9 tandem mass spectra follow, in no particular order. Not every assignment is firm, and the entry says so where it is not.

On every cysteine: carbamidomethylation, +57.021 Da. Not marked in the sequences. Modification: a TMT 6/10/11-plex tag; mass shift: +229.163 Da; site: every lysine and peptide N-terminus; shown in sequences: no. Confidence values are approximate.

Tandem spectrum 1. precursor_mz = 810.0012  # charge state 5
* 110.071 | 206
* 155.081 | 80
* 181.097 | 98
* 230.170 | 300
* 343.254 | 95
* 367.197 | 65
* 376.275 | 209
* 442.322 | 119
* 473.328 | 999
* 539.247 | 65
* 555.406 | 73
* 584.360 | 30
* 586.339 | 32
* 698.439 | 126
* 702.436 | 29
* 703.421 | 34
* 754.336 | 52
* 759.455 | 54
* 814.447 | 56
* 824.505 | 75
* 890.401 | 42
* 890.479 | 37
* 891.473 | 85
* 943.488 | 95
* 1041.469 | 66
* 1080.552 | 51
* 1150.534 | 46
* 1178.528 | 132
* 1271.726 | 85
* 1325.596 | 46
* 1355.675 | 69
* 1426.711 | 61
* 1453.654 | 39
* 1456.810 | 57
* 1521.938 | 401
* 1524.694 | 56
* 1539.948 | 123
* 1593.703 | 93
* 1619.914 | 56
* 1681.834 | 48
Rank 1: TS(ph)SVVEEHFQASVSPTEAAPPATGDQSPGLGTQPK
Certainty: possible, 40%
Other possibilities: TSS(ph)VVEEHFQASVSPTEAAPPATGDQSPGLGTQPK (possible, 40%); T(ph)SSVVEEHFQASVSPTEAAPPATGDQSPGLGTQPK (unlikely, 10%)
Too few site-determining ions to place the modification firmly.
Peak identities for the leading candidate:
110.071,imm. H
155.081,int(PG)
230.170,intact tag
367.197,int(PPAT)
376.275,y(1)
473.328,y(2)
539.247,int(PPATGD)
584.360,y(3)-NH3
586.339,b(4)-H3PO4
702.436,y(4)
754.336,b(11)-NH3++
759.455,y(5)
814.447,b(6)-H3PO4
890.479,y(16)++
943.488,b(7)-H3PO4
1041.469,b(7)
1080.552,b(8)-H3PO4
1150.534,a(8)
1178.528,b(8)
1325.596,b(9)
1355.675,b(10)-H3PO4
1426.711,b(11)-H3PO4
1453.654,b(10)
1524.694,b(11)
1593.703,b(12)-H2O
1681.834,y(31)++

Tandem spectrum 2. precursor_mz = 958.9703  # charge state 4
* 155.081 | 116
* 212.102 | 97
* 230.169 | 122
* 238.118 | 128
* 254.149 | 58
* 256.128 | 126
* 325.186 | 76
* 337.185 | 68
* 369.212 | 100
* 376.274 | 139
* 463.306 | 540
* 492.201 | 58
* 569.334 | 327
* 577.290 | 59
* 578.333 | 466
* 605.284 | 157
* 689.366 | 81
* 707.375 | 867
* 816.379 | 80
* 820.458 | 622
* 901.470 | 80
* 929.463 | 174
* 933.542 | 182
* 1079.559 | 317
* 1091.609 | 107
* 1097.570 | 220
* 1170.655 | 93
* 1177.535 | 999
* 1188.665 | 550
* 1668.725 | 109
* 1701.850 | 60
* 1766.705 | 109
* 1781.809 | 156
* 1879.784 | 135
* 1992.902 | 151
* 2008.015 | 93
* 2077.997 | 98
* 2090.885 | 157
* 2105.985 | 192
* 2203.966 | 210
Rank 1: RNS(ph)PMAQT(ph)PPCHLPNIPGVTSPGTLIEDSK
Certainty: probable, 90%
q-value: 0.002
Peak identities:
155.081,int(PG)
212.102,int(PN)
230.169,intact tag
238.118,int(PGT-H2O)
254.149,int(PGV)
256.128,int(PGT)
325.186,int(LPN)
369.212,int(PGTL)
376.274,y(1)
463.306,y(2)
492.201,int(PPCH)
569.334,b(3)-H3PO4
578.333,y(3)
605.284,int(PPCHL)
689.366,y(4)-H2O
707.375,y(4)
820.458,y(5)
933.542,y(6)
1091.609,y(8)
1170.655,y(9)-H2O
1177.535,b(8)-H3PO4
1188.665,y(9)
1668.725,b(12)-H3PO4
1766.705,b(12)
1781.809,b(13)-H3PO4
1879.784,b(13)
1992.902,b(15)-H3PO4
2090.885,b(15)
2105.985,b(16)-H3PO4
2203.966,b(16)

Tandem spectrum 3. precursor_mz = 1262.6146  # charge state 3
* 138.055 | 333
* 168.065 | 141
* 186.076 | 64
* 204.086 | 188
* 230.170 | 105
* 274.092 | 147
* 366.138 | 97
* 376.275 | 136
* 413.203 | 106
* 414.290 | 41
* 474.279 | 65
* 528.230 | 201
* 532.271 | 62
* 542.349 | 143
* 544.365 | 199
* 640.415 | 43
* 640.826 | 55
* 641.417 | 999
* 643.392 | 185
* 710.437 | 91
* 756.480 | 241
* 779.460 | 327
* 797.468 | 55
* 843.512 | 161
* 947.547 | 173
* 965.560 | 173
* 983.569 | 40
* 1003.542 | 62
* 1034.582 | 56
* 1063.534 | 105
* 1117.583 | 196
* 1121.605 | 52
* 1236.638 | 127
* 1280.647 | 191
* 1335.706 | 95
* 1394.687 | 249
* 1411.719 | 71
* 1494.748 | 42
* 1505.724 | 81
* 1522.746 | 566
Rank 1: LAQTLSCNYNQPSLDDVSVVDSSPASS(ph)PPAK
Certainty: probable, 95%
Peak identities:
230.170,intact tag
376.275,y(1)
413.203,int(PSLD)
414.290,b(2)
528.230,int(PSLDD)
532.271,y(8)++
542.349,b(3)
544.365,y(3)
641.417,y(4)
643.392,b(4)
710.437,y(5)-H3PO4
756.480,b(5)
797.468,y(6)-H3PO4
843.512,b(6)
965.560,y(8)-H3PO4
1003.542,b(7)
1063.534,y(8)
1117.583,b(8)
1280.647,b(9)
1394.687,b(10)
1494.748,a(11)
1505.724,b(11)-NH3
1522.746,b(11)

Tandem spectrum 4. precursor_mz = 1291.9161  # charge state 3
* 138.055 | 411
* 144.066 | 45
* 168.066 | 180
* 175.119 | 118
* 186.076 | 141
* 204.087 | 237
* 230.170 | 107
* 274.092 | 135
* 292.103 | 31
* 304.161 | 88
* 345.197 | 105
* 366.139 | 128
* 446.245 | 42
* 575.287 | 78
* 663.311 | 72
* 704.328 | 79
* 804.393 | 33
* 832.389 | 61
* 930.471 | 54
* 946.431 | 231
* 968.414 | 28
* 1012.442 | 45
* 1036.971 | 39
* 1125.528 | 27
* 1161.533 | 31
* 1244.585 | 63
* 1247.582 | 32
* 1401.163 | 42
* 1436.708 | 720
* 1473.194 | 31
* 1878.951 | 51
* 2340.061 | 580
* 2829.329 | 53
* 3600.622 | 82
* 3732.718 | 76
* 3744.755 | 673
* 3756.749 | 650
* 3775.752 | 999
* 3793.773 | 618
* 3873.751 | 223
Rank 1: DTEEQNPETVNWEDRPST(ph)PTILGYEVMEER
Certainty: likely, 80%
Other possibilities: DTEEQNPETVNWEDRPS(ph)TPTILGYEVMEER (unlikely, 10%)
Too few site-determining ions to place the modification firmly.
Peak identities for the leading candidate:
175.119,y(1)
230.170,intact tag
304.161,y(2)
345.197,b(1)
446.245,b(2)
575.287,b(3)
663.311,y(5)
704.328,b(4)
804.393,a(5)
832.389,b(5)
930.471,y(16)-H3PO4++
946.431,b(6)
1012.442,y(8)
1036.971,b(15)++
1125.528,y(9)
1436.708,y(12)
2340.061,b(18)-H3PO4
3873.751,parent

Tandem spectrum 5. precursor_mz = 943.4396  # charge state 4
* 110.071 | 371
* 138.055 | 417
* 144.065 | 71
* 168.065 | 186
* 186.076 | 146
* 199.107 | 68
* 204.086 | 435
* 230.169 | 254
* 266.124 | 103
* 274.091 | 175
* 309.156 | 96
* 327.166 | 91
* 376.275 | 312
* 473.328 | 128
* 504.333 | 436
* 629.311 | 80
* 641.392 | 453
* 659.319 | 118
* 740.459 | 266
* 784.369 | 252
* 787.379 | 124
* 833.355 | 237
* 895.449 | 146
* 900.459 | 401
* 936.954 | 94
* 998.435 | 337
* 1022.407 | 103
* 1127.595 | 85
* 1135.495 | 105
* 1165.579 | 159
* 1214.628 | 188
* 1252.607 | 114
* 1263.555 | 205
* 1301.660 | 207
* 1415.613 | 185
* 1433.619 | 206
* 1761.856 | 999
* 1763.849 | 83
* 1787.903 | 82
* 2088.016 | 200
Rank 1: TNS(ph)DSALHQSTMTPTQPESFSSGSQDVHQK
Certainty: unlikely, 35%
Other possibilities: TNSDS(ph)ALHQSTMTPTQPESFSSGSQDVHQK (unlikely, 35%); T(ph)NSDSALHQSTMTPTQPESFSSGSQDVHQK (unlikely, 25%)
Too few site-determining ions to place the modification firmly.
Peak identities for the leading candidate:
110.071,imm. H
199.107,int(TP)
230.169,intact tag
266.124,int(HQ)
309.156,int(PTQ-H2O)
327.166,int(PTQ)
376.275,y(1)
504.333,y(2)
629.311,b(4)-H3PO4
641.392,y(3)
740.459,y(4)
787.379,b(6)-H3PO4
833.355,b(13)-H2O++
900.459,b(7)-H3PO4
936.954,y(15)-NH3++
998.435,b(7)
1127.595,y(8)
1135.495,b(8)
1165.579,b(9)-H3PO4
1214.628,y(9)
1252.607,b(10)-H3PO4
1263.555,b(9)
1301.660,y(10)
1433.619,b(11)-H2O
1761.856,y(14)
2088.016,y(17)

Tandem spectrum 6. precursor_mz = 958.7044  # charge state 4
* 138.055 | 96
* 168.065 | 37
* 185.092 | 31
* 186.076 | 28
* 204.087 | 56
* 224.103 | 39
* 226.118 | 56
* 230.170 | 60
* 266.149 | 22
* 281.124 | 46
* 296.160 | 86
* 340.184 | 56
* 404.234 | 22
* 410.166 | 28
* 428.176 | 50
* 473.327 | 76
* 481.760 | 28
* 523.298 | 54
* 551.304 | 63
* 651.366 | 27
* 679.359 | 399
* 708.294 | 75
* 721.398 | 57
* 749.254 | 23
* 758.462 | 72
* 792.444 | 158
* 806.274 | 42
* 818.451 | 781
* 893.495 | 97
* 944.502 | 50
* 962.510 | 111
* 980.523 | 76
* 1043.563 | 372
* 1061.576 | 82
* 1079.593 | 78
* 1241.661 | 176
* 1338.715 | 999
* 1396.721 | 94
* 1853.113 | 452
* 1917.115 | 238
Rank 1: SSFQITSVTTDYEGPGS(ph)PGASDPPTPQPPTGPPPR
Certainty: possible, 55%
Other possibilities: SSFQITSVTTDY(ph)EGPGSPGASDPPTPQPPTGPPPR (unlikely, 20%); SSFQITSVTTDYEGPGSPGAS(ph)DPPTPQPPTGPPPR (unlikely, 15%)
Too few site-determining ions to place the modification firmly.
Peak identities for the leading candidate:
226.118,int(PQ)
230.170,intact tag
296.160,int(PPT)
404.234,b(2)
428.176,int(PGASD)
523.298,y(5)
551.304,b(3)
651.366,a(4)
679.359,b(4)
721.398,y(7)
792.444,b(5)
818.451,y(8)
893.495,b(6)
962.510,b(7)-H2O
980.523,b(7)
1043.563,y(10)
1061.576,b(8)-H2O
1079.593,b(8)
1241.661,y(12)
1338.715,y(13)
1396.721,b(11)

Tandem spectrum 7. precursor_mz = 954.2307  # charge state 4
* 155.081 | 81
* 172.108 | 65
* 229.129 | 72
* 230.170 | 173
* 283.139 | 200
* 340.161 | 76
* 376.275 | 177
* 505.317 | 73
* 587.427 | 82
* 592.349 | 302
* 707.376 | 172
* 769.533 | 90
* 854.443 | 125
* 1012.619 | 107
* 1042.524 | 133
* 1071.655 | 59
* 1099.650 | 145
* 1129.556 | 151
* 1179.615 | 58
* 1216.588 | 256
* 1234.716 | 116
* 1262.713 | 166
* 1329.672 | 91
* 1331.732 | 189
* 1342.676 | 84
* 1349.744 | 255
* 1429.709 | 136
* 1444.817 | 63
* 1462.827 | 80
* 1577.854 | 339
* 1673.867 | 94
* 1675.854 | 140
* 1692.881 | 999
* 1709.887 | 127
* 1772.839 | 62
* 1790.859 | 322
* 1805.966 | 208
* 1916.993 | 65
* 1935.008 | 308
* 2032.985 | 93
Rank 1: KIS(ph)ENSYSLDDLEIGPGQLSSSTFDSEK
Certainty: probable, 95%
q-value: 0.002
Peak identities:
155.081,int(GP)
230.170,intact tag
283.139,int(PGQ)
340.161,int(GPGQ)
376.275,y(1)
505.317,y(2)
587.427,b(1)
592.349,y(3)
707.376,y(4)
769.533,b(3)-H3PO4
854.443,y(5)
1012.619,b(5)-H3PO4
1042.524,y(7)
1099.650,b(6)-H3PO4
1129.556,y(8)
1179.615,b(6)-H2O
1216.588,y(9)
1262.713,b(7)-H3PO4
1329.672,y(10)
1342.676,b(7)-H2O
1349.744,b(8)-H3PO4
1429.709,b(8)-H2O
1462.827,b(9)-H3PO4
1577.854,b(10)-H3PO4
1692.881,b(11)-H3PO4
1772.839,b(11)-H2O
1790.859,b(11)
1805.966,b(12)-H3PO4
1935.008,b(13)-H3PO4
2032.985,b(13)

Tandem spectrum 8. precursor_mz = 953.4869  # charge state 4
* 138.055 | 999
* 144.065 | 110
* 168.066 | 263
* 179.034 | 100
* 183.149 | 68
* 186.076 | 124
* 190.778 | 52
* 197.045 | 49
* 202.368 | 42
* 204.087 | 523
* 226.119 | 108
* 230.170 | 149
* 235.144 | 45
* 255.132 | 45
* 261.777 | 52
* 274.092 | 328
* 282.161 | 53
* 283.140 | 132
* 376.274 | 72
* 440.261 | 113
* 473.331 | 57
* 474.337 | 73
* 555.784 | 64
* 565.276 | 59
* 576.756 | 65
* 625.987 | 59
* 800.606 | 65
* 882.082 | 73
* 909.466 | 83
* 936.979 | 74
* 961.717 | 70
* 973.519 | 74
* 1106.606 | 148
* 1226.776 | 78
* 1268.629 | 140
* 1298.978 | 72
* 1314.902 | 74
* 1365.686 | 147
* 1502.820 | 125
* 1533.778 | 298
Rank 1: VSGEEELHTGPPAPQGPLSVPQGLPTQSLAS(ph)PPAR
Certainty: possible, 40%
Other possibilities: VSGEEELHTGPPAPQGPLSVPQGLPT(ph)QSLASPPAR (unlikely, 10%); VSGEEELHTGPPAPQGPLSVPQGLPTQS(ph)LASPPAR (unlikely, 10%)
Too few site-determining ions to place the modification firmly.
Peak identities for the leading candidate:
230.170,intact tag
440.261,y(4)
555.784,b(8)++
1106.606,y(11)-H3PO4
1268.629,b(10)
1365.686,b(11)
1533.778,b(13)

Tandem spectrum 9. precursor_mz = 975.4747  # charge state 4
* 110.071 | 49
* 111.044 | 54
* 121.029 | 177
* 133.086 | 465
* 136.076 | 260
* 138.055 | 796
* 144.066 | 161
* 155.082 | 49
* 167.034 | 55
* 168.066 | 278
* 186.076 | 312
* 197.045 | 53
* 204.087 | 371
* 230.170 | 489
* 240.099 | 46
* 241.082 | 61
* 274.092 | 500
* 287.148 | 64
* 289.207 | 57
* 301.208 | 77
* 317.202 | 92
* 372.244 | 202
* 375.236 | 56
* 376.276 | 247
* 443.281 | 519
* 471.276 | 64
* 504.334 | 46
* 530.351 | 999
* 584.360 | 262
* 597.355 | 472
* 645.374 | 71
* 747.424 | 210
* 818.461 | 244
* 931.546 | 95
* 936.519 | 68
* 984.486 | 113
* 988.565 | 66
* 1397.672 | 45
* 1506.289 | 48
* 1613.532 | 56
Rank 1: SPGLYAIGYEECIERPLS(ph)PHMEQSSLDPGK
Certainty: possible, 50%
Other possibilities: SPGLYAIGYEECIERPLSPHMEQS(ph)SLDPGK (unlikely, 20%); SPGLYAIGYEECIERPLSPHMEQSS(ph)LDPGK (unlikely, 15%)
Too few site-determining ions to place the modification firmly.
Peak identities for the leading candidate:
110.071,imm. H
136.076,imm. Y
155.082,int(PG)
230.170,intact tag
289.207,a(1)
317.202,b(1)
376.276,y(1)
443.281,a(3)
471.276,b(3)
530.351,y(3)
584.360,b(4)
645.374,y(4)
747.424,b(5)
818.461,b(6)
931.546,b(7)
984.486,b(15)++
988.565,b(8)

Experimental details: The sample analysed here came from Homo sapiens. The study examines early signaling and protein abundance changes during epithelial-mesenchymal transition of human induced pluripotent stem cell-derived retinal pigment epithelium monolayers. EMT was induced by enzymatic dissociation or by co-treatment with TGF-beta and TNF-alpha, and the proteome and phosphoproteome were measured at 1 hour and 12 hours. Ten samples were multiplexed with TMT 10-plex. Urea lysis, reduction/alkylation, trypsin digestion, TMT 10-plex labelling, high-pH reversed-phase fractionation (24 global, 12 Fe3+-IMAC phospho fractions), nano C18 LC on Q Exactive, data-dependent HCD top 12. Digest: trypsin. The spectra were recorded on Q Exactive. Fragments with a clear isotope pattern were recalculated as singly charged ions.